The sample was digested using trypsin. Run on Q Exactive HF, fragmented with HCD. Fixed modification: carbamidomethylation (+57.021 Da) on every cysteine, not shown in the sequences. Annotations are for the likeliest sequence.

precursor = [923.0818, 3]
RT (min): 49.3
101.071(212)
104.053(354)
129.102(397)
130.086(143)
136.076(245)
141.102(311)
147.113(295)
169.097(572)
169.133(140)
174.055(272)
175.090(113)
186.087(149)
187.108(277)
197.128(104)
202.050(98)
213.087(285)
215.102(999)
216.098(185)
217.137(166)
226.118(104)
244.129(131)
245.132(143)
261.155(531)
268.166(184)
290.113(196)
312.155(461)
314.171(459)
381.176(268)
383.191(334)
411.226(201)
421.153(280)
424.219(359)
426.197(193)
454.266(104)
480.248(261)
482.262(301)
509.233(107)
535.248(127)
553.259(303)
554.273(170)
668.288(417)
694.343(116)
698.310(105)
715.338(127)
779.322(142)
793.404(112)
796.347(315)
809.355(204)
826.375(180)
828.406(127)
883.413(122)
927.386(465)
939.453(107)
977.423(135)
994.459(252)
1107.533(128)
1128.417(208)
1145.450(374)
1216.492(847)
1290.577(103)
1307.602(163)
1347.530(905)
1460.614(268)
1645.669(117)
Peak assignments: 147.113 (y1 +K), 261.155 (y2 +N), 424.219 (y3 +Y), 553.259 (y4 +E), 668.288 (y5 +D), 796.347 (y6 +Q), 1145.450 (y8 +W(ox)M(ox)), 1216.492 (y9 +A), 1347.530 (y10 +M), 1460.614 (y11 +I), 215.102 (b2 +VD), 314.171 (b3 +V), 411.226 (b4 +P), 482.262 (b5 +A), 694.343 (b7 +PD), 793.404 (b8 +V), 129.102 (y1-H2O), 130.086 (y1-NH3), 244.129 (y2-NH3), 535.248 (y4-H2O), 779.322 (y6-NH3), 1128.417 (y8-NH3), 187.108 (a2), 454.266 (a5), 141.102 (internal PA-CO), 169.097 (internal PA), 169.133 (internal VP-CO), 186.087 (internal GQ), 197.128 (internal VP), 213.087 (internal PD), 216.098 (internal NT), 217.137 (internal IM-CO), 245.132 (internal IM), 268.166 (internal VPA), 312.155 (internal DVP), 381.176 (internal PAPD), 383.191 (internal DVPA), 421.153 (internal AW(ox)M(ox)), 426.197 (internal PDVN), 480.248 (internal PAPDV), 101.071 (Imm-Q), 104.053 (Imm-M), 136.076 (Imm-Y)
Proposed peptide: VDVPAPDVNTNGQIMAW(ox)M(ox)QDEYNK (confidence 98%)
Modifications: oxidation on W17 and oxidation on M18
Elemental formula: C118H179N31O42S2
Calculated mass: 2766.2265 Da
Bond coverage: 16 of 23
Neutral mass: 2766.224 Da